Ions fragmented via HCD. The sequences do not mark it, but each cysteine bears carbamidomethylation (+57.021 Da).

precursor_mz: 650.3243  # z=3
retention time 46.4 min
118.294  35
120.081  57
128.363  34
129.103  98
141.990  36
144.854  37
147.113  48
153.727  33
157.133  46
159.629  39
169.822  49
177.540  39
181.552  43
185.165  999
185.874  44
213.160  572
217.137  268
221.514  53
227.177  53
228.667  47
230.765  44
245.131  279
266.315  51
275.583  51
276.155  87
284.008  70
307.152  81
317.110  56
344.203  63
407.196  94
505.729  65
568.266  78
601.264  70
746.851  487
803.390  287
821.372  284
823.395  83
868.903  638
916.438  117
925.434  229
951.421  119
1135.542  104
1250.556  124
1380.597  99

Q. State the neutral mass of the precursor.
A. Applying (m/z − 1.00728) × 3 yields 1947.951 Da.

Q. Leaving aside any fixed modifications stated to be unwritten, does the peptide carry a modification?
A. No, there is none to report.

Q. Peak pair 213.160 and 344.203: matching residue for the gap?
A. The separation is 131.043, consistent with methionine (M) at residue mass 131.040.

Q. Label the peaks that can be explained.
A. 147.113 = y1, 276.155 = y2, 407.196 = y3, 821.372 = y6, 1135.542 = y9, 568.266 = y9(2+), 1250.556 = y10, 746.851 = y12(2+), 803.390 = y13(2+), 868.903 = y14(2+), 925.434 = y15(2+), 213.160 = b2, 344.203 = b3, 129.103 = y1-H2O, 916.438 = y15-H2O(2+), 185.165 = a2, 217.137 = int. IM-CO, 227.177 = int. LL, 245.131 = int. IM

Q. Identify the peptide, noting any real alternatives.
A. VIMLLEDGKEPWMMEK
Match probability: 99%

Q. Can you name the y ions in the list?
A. y1, y2, y3, y6, y9, y10, y12, y13, y14 and y15.

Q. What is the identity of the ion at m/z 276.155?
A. Identity of m/z 276.155: y2 - the last 2 residues (EK), charge 1+.

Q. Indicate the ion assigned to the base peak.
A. The ion a2 accounts for m/z 185.165: the first 2 residues (VI), charge 1+, minus CO.